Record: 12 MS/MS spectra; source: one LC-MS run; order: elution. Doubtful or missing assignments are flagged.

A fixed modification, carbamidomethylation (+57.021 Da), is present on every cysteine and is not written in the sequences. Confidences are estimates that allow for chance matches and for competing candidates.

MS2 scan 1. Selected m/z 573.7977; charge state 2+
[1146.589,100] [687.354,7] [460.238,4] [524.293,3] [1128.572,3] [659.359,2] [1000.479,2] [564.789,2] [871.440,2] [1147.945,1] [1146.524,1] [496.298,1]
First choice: RPAQAYPSEK
Confidence: very likely, 90%
Modified residues: none | Elemental formula: C50H79N15O16 | Calculated mass: 1145.5829 Da | Error: -1.8 ppm | Intensity explained: 96% | Bond coverage: 4 of 9 | Protein match: Rhomboid family protein (Amuc_0787, B2UQ86) | Protein's organism: Akkermansia muciniphila | Observed mass: 1145.581 Da
Fragment ions: 460.238 -> y4, 524.293 -> b5, 687.354 -> b6, 871.440 -> b8, 1000.479 -> b9, 496.298 -> a5, 659.359 -> a6, 564.789 -> prec-H2O²⁺, 1146.589 -> prec

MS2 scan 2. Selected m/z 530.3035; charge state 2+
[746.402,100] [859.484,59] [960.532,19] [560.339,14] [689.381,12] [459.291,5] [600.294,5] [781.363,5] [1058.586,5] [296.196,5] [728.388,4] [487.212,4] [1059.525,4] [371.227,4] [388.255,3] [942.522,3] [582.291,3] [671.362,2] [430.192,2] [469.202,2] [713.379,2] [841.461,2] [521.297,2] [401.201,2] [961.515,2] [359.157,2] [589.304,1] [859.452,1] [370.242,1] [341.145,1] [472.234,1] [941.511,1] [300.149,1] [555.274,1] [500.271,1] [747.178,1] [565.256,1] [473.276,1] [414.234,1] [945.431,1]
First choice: VTIGETAQIK
Confidence: near certain, 99%
Modified residues: none | Elemental formula: C46H82N12O16 | Calculated mass: 1058.5972 Da | Error: -4.5 ppm | Intensity explained: 82% | Bond coverage: 7 of 9 | Protein match: Polymer-forming cytoskeletal protein (Amuc_1317, B2URQ6) | Protein's organism: Akkermansia muciniphila | Observed mass: 1058.592 Da
Fragment ions: 388.255 -> y3, 459.291 -> y4, 560.339 -> y5, 689.381 -> y6, 746.402 -> y7, 859.484 -> y8, 960.532 -> y9, 371.227 -> b4, 500.271 -> b5, 370.242 -> y3-H2O, 728.388 -> y7-H2O, 942.522 -> y9-H2O, 296.196 -> b3-H2O, 521.297 -> prec-H2O²⁺, 359.157 -> GETA internal, 401.201 -> TIGE internal, 414.234 -> TAQI internal, 430.192 -> ETAQ internal

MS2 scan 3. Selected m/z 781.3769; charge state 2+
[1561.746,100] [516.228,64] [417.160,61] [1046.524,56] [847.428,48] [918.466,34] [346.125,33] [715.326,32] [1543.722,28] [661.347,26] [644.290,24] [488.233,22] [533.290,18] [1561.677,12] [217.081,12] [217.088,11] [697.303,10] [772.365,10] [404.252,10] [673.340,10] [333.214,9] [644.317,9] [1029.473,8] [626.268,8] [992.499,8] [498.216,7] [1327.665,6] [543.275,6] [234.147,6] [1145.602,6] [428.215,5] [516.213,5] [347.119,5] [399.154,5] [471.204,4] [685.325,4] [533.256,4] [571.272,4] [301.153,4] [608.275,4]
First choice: SEEAVQAWQEAVSK
Confidence: near certain, 99%
Modified residues: none | Elemental formula: C67H104N18O25 | Calculated mass: 1560.7420 Da | Error: -1.8 ppm | Intensity explained: 87% | Bond coverage: 11 of 13 | Protein match: Uncharacterized protein (Amuc_1704, B2UMG6) | Protein's organism: Akkermansia muciniphila | Observed mass: 1560.739 Da
Fragment ions: 234.147 -> y2, 333.214 -> y3, 404.252 -> y4, 533.290 -> y5, 661.347 -> y6, 847.428 -> y7, 918.466 -> y8, 1046.524 -> y9, 1145.602 -> y10, 673.340 -> y12²⁺, 217.081 -> b2, 346.125 -> b3, 417.160 -> b4, 516.228 -> b5, 644.290 -> b6, 715.326 -> b7, 1029.473 -> b9, 644.317 -> y6-NH3, 1327.665 -> y12-H2O, 399.154 -> b4-H2O, 498.216 -> b5-H2O, 626.268 -> b6-H2O, 697.303 -> b7-H2O, 488.233 -> a5, 772.365 -> prec-H2O²⁺, 1561.746 -> prec, 428.215 -> EAVQ internal

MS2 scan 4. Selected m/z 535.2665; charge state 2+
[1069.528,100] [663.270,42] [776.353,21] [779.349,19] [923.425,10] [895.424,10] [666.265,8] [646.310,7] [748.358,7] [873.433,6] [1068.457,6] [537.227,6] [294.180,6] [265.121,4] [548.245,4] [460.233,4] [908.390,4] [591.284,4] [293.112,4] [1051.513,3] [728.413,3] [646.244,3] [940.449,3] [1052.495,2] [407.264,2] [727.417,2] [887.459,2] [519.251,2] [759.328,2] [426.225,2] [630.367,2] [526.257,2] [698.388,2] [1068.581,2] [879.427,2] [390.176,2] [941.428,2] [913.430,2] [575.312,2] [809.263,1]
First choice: RDFEDIFK
Confidence: near certain, 99%
Modified residues: none | Elemental formula: C49H72N12O15 | Calculated mass: 1068.5240 Da | Error: -5.2 ppm | Intensity explained: 66% | Bond coverage: 5 of 7 | Protein match: Nucleotidyl transferase domain-containing protein (Amuc_0031, B2UL89) | Protein's organism: Akkermansia muciniphila | Observed mass: 1068.518 Da
Fragment ions: 294.180 -> y2, 407.264 -> y3, 913.430 -> y7, 548.245 -> b4, 663.270 -> b5, 776.353 -> b6, 923.425 -> b7, 895.424 -> y7-H2O, 646.244 -> b5-NH3, 759.328 -> b6-NH3, 748.358 -> a6, 1069.528 -> prec

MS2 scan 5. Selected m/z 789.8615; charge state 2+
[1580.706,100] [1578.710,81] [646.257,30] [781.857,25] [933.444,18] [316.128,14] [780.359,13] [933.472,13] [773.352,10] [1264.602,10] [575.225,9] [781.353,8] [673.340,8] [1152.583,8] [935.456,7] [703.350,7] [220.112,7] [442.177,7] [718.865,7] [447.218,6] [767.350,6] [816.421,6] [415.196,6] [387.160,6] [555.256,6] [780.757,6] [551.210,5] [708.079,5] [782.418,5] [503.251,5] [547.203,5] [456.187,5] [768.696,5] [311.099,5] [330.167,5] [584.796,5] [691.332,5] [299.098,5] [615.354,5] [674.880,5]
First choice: WEVCAPYPCAAVR
Confidence: very likely, 90%
Modified residues: only the fixed ones | Elemental formula: C70H103N19O19S2 | Calculated mass: 1577.7119 Da | Error: -2.2 ppm | Intensity explained: 35% | Bond coverage: 5 of 12 | Protein match: DUF3341 domain-containing protein (Amuc_1873, B2UN76) | Protein's organism: Akkermansia muciniphila | Observed mass: 1577.708 Da
Fragment ions: 673.340 -> y6, 933.444 -> y8, 316.128 -> b2, 415.196 -> b3, 575.225 -> b4, 646.257 -> b5, 781.353 -> prec-NH3²⁺, 1578.710 -> prec

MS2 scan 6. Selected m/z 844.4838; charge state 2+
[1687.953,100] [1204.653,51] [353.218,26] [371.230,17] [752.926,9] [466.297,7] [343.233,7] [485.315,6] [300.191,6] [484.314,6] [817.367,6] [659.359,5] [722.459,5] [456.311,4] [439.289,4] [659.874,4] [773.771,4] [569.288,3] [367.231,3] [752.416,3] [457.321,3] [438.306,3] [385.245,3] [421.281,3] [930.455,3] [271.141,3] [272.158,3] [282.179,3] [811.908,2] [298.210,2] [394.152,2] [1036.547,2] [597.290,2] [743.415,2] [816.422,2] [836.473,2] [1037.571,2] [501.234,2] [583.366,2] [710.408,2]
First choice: LASVIPADEAIGYIKK
Confidence: very likely, 90%
Modified residues: none | Elemental formula: C78H130N18O23 | Calculated mass: 1686.9556 Da | Error: -1.5 ppm | Intensity explained: 75% | Bond coverage: 5 of 15 | Protein match: Pyruvate flavodoxin/ferredoxin oxidoreductase domain protein (Amuc_0799, B2UQ98) | Protein's organism: Akkermansia muciniphila | Observed mass: 1686.953 Da
Fragment ions: 1036.547 -> y9, 1204.653 -> y11, 659.359 -> y12²⁺, 752.416 -> y14²⁺, 272.158 -> b3, 371.230 -> b4, 484.314 -> b5, 743.415 -> y14-H2O²⁺, 353.218 -> b4-H2O, 466.297 -> b5-H2O, 343.233 -> a4, 456.311 -> a5, 1687.953 -> prec, 282.179 -> IPA internal, 300.191 -> SVI internal

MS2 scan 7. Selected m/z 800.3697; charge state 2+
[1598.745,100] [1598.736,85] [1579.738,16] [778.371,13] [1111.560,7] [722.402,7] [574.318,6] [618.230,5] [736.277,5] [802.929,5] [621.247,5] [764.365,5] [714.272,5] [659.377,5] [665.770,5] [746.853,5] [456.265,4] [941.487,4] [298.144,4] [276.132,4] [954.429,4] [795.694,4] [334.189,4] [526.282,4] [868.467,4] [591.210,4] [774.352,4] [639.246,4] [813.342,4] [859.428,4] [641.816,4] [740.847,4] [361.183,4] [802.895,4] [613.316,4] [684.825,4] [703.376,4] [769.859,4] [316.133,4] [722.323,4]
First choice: ESGSQENFFQLASR
Confidence: toss-up, 60%
Observed mass: 1598.725 Da
Fragment ions: 868.467 -> y7, 1111.560 -> y9, 618.230 -> b6, 703.376 -> y6-H2O, 714.272 -> b7-H2O

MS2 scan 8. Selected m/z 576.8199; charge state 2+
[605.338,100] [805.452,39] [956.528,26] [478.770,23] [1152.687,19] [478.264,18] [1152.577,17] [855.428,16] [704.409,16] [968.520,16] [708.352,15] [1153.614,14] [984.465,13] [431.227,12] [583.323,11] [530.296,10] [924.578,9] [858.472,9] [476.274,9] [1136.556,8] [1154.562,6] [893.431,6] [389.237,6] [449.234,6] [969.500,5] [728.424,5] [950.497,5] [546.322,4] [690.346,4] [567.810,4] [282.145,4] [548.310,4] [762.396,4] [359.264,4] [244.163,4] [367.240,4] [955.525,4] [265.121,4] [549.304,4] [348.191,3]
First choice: ALYTVPYIGR
Confidence: very likely, 90%
Modified residues: none | Elemental formula: C55H85N13O14 | Calculated mass: 1151.6339 Da | Error: -7.5 ppm | Intensity explained: 44% | Bond coverage: 4 of 9 | Protein match: 4Fe-4S ferredoxin iron-sulfur binding domain protein (Amuc_0962, B2UQQ9) | Protein's organism: Akkermansia muciniphila | Observed mass: 1151.625 Da
Fragment ions: 605.338 -> y5, 704.409 -> y6, 805.452 -> y7, 968.520 -> y8, 348.191 -> b3, 449.234 -> b4, 548.310 -> b5, 950.497 -> y8-H2O, 431.227 -> b4-H2O, 530.296 -> b5-H2O, 567.810 -> prec-H2O²⁺

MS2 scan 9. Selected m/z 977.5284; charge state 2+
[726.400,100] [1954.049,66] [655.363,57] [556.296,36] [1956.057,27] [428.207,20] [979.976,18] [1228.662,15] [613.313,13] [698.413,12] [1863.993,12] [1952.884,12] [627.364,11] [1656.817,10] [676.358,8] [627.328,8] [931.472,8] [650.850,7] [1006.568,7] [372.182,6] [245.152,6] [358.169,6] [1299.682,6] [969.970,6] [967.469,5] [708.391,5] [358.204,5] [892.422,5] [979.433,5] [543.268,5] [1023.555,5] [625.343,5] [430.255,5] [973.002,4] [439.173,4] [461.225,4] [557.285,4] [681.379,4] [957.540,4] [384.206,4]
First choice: ALLEEVAPSISPATVETAR
Confidence: very likely, 90%
Modified residues: none | Elemental formula: C85H144N22O30 | Calculated mass: 1953.0419 Da | Error: +0.2 ppm | Intensity explained: 59% | Bond coverage: 6 of 18 | Protein match: Tetratricopeptide TPR_2 repeat protein (Amuc_2168, B2UPU7) | Protein's organism: Akkermansia muciniphila | Observed mass: 1953.042 Da
Fragment ions: 676.358 -> y6, 931.472 -> y9, 1228.662 -> y12, 1299.682 -> y13, 1656.817 -> y16, 556.296 -> b5, 655.363 -> b6, 726.400 -> b7, 1023.555 -> b10, 708.391 -> b7-H2O, 627.364 -> a6, 1954.049 -> prec

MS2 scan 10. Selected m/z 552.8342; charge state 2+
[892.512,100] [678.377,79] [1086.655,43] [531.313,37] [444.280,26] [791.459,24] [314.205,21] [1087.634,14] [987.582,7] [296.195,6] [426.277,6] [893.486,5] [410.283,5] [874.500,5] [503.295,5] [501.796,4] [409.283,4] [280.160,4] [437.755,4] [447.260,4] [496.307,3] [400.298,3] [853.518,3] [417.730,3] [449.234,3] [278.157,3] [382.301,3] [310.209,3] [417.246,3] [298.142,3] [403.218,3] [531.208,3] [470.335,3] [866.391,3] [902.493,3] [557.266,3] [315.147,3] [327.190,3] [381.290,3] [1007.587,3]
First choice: VLTLFSPISK
Confidence: near certain, 99%
Modified residues: none | Elemental formula: C53H89N11O14 | Calculated mass: 1103.6590 Da | Error: -4.7 ppm | Intensity explained: 72% | Bond coverage: 6 of 9 | Protein match: Helicase domain protein (Amuc_1519, B2ULF3) | Protein's organism: Akkermansia muciniphila | Observed mass: 1103.654 Da
Fragment ions: 444.280 -> y4, 531.313 -> y5, 678.377 -> y6, 791.459 -> y7, 892.512 -> y8, 503.295 -> y9²⁺, 314.205 -> b3, 426.277 -> y4-H2O, 874.500 -> y8-H2O, 437.755 -> y8-H2O²⁺, 987.582 -> y9-H2O, 296.195 -> b3-H2O, 409.283 -> b4-H2O, 853.518 -> b8-H2O, 449.234 -> TLFS internal

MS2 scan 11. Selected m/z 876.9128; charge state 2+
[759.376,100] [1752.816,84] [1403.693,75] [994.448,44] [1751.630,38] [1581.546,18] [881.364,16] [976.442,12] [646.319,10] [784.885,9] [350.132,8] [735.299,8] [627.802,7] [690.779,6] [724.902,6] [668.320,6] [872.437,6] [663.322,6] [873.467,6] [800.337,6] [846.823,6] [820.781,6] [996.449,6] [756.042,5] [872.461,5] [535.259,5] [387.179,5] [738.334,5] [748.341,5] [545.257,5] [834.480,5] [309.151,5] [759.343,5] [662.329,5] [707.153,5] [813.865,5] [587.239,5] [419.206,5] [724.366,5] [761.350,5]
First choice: GEYPADTFLPPFENR
Confidence: very likely, 90%
Modified residues: none | Elemental formula: C81H113N19O25 | Calculated mass: 1751.8155 Da | Error: -2.5 ppm | Intensity explained: 62% | Bond coverage: 4 of 14 | Protein match: Dihydrofolate reductase (Amuc_2031, B2UP70) | Protein's organism: Akkermansia muciniphila | Observed mass: 1751.811 Da
Fragment ions: 662.329 -> y5, 759.376 -> y6, 872.461 -> y7, 1403.693 -> y12, 350.132 -> b3, 881.364 -> b8, 994.448 -> b9, 976.442 -> b9-H2O, 1752.816 -> prec, 873.467 -> y7 M+1

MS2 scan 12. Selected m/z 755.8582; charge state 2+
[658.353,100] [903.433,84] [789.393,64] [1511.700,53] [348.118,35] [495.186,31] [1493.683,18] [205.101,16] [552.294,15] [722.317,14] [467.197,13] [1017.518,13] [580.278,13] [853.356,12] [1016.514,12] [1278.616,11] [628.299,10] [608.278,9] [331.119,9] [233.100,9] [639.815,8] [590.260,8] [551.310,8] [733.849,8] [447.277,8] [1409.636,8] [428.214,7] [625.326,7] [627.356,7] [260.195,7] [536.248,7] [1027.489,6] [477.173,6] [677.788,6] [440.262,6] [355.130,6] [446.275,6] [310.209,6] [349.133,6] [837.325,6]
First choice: TMDFLNMPDWLK
Confidence: near certain, 99%
Modified residues: none | Elemental formula: C69H103N15O19S2 | Calculated mass: 1509.6996 Da | Error: +1.5 ppm | Intensity explained: 71% | Bond coverage: 9 of 11 | Protein match: MscS Mechanosensitive ion channel (Amuc_1320, B2UKM1) | Protein's organism: Akkermansia muciniphila | Observed mass: 1509.702 Da
Fragment ions: 260.195 -> y2, 446.275 -> y3, 658.353 -> y5, 789.393 -> y6, 903.433 -> y7, 1016.514 -> y8, 1278.616 -> y10, 639.815 -> y10²⁺, 1409.636 -> y11, 233.100 -> b2, 348.118 -> b3, 495.186 -> b4, 608.278 -> b5, 722.317 -> b6, 853.356 -> b7, 477.173 -> b4-H2O, 590.260 -> b5-H2O, 205.101 -> a2, 467.197 -> a4, 580.278 -> a5, 1017.518 -> y8 M+1

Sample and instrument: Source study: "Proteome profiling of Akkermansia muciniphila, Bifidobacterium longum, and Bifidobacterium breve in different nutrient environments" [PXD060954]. The sample is from Akkermansia muciniphila ATCC BAA-835. Experimental condition: strain: ATCC BAA-835; treatment: monoculture; medium: BHI base medium; material: cell pellet; time: 24 h. Digestion: trypsin. Mass spectrometer: timsTOF Pro.